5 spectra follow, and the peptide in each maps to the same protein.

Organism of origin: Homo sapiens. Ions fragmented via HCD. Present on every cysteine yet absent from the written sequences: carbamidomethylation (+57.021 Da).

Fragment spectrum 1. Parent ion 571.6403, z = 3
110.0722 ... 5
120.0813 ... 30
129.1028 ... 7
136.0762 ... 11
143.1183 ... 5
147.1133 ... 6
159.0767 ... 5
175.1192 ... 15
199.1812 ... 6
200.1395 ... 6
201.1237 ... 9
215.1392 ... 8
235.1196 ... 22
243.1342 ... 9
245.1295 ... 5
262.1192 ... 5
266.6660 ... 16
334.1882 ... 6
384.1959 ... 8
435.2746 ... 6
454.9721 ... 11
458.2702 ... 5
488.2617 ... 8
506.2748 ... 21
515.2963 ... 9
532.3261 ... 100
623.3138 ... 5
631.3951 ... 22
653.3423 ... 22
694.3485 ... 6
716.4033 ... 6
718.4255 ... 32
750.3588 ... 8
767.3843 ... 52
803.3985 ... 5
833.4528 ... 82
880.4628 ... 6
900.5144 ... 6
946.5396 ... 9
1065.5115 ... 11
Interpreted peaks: y1 at 175.12 | y3 at 435.27 | y4 at 532.33 | y4^2+ at 266.67 | y5 at 631.40 | y6 at 718.43 | y7 at 833.45 | y8 at 946.54 | b2 at 235.12 | b3 at 334.19 | b5 at 506.27 | b6 at 653.34 | b7 at 767.38 | b7^2+ at 384.20 | b8 at 880.46 | y4-17 at 515.30 | b5-18 at 488.26 | b7-17 at 750.36 | b10-17 at 1065.51 | VT internal at 201.12 | PF internal at 245.13 | FN internal at 262.12 | immonium H at 110.07 | immonium F at 120.08
Plausible peptides:
#1 PHVTAFNLN[Deamidated]SVPFIR (0.99)

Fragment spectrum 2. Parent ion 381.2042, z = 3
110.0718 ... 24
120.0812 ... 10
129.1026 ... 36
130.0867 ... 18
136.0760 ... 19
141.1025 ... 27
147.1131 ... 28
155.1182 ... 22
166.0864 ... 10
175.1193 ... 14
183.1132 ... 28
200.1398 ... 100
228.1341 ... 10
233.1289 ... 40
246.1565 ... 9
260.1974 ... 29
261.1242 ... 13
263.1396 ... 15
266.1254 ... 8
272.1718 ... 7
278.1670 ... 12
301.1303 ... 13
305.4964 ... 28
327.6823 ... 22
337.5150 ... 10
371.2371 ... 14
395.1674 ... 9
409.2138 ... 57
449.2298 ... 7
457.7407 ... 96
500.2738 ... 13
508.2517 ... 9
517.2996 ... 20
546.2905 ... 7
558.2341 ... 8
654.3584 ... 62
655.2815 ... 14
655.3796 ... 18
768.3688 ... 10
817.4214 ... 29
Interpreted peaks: y1 at 147.11 | y2 at 260.20 | y4 at 517.30 | y5 at 654.36 | y5^2+ at 327.68 | y6 at 817.42 | y6^2+ at 409.21 | y7^2+ at 457.74 | y7^3+ at 305.50 | b2 at 228.13 | y1-18 at 129.10 | y1-17 at 130.09 | y4-17 at 500.27 | y7-17^2+ at 449.23 | a2 at 200.14 | PY-28 internal at 233.13 | PY internal at 261.12 | HQ internal at 266.13 | YH internal at 301.13 | HQE internal at 395.17 | HQEL internal at 508.25 | YHQE internal at 558.23 | PYHQE internal at 655.28 | PYHQEL internal at 768.37 | immonium H at 110.07 | immonium Y at 136.08
Plausible peptides:
#1 NLPYHQELK (0.99)

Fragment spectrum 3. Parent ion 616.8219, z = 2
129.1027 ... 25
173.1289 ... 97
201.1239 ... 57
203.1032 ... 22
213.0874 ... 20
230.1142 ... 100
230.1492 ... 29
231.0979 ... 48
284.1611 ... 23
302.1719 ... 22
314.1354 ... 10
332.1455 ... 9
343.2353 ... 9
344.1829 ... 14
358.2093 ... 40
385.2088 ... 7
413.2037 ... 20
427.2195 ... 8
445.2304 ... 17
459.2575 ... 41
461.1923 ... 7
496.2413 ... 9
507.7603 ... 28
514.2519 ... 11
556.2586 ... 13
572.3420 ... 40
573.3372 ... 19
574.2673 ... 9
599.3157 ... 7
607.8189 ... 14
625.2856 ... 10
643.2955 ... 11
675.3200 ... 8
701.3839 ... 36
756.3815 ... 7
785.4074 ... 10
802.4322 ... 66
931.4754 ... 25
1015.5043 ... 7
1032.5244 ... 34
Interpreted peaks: y2 at 230.11 | y3 at 358.21 | y4 at 459.26 | y5 at 572.34 | y6 at 701.38 | y7 at 802.43 | y8 at 931.48 | y9 at 1032.52 | b2 at 201.12 | b3 at 302.17 | y2-17 at 213.09 | y7-17 at 785.41 | y9-17 at 1015.50 | y9-18^2+ at 507.76 | b3-18 at 284.16 | b4-18 at 413.20 | b5-18 at 514.25 | b6-18 at 643.30 | b7-18 at 756.38 | a2 at 173.13 | p-18^2+ at 607.82 | TE-28 internal at 203.10 | TK internal at 230.15 | TE internal at 231.10 | TET-18 internal at 314.14 | TET internal at 332.15 | LTK internal at 343.24 | LTE internal at 344.18 | LTET internal at 445.23 | TETE internal at 461.19
Plausible peptides:
#1 SLTETELTKPN (0.99)

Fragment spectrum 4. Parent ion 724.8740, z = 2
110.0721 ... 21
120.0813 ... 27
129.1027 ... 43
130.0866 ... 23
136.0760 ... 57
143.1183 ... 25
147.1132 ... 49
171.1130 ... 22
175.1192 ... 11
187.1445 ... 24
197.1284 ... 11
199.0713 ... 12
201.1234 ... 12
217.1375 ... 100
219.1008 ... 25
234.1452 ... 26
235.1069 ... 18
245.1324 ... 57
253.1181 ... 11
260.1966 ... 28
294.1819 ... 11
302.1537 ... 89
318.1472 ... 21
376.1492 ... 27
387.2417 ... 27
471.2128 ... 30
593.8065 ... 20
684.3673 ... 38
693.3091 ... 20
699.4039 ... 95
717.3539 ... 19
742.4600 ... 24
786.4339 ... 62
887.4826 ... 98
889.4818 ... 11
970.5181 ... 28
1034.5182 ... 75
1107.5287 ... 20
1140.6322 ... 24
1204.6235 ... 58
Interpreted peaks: y1 at 147.11 | y2 at 260.20 | y6 at 699.40 | y7 at 786.43 | y8 at 887.48 | y9 at 1034.52 | y11 at 1204.62 | b2 at 245.13 | b3 at 302.15 | y1-18 at 129.10 | y1-17 at 130.09 | y9-64 at 970.52 | y11-64 at 1140.63 | y11-18^2+ at 593.81 | a2 at 217.14 | LG-28 internal at 143.12 | LG internal at 171.11 | GLM[Oxidation] internal at 318.15
Plausible peptides:
#1 MLGLM[Oxidation]TSPENVLK (0.99)

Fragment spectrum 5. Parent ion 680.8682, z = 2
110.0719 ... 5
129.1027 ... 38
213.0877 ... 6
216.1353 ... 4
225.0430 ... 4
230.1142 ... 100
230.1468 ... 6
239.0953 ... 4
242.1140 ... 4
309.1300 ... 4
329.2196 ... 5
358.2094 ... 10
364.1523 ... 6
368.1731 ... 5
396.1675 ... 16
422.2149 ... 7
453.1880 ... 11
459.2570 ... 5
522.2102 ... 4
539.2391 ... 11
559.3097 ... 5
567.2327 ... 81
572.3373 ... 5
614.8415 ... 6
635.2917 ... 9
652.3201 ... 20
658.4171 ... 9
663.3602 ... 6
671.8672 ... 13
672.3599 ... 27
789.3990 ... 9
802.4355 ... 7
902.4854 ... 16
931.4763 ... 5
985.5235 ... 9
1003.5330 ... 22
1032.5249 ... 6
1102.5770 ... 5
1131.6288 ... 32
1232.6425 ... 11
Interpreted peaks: y2 at 230.11 | y3 at 358.21 | y4 at 459.26 | y5 at 572.34 | y7 at 802.44 | y8 at 931.48 | y9 at 1032.52 | y11 at 1232.64 | b2 at 216.14 | b3 at 329.22 | b5 at 559.31 | b7 at 789.40 | b8 at 902.49 | b9 at 1003.53 | b10 at 1131.63 | b11^2+ at 614.84 | y2-17 at 213.09 | b9-18 at 985.52 | p-18^2+ at 671.87 | p-17^2+ at 672.36
Plausible peptides:
#1 KSLTETELTKPN (0.99)

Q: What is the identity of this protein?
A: Oncostatin-M-specific receptor subunit beta (OSMR, Q99650).

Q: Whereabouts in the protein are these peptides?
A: NLPYHQELK (56-64), PHVTAFNLNSVPFIR (193-207), KSLTETELTKPN (825-836), SLTETELTKPN (826-836), MLGLMTSPENVLK (883-895).

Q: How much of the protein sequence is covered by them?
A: The peptides cover 49 of the 979 residues, i.e. 5%.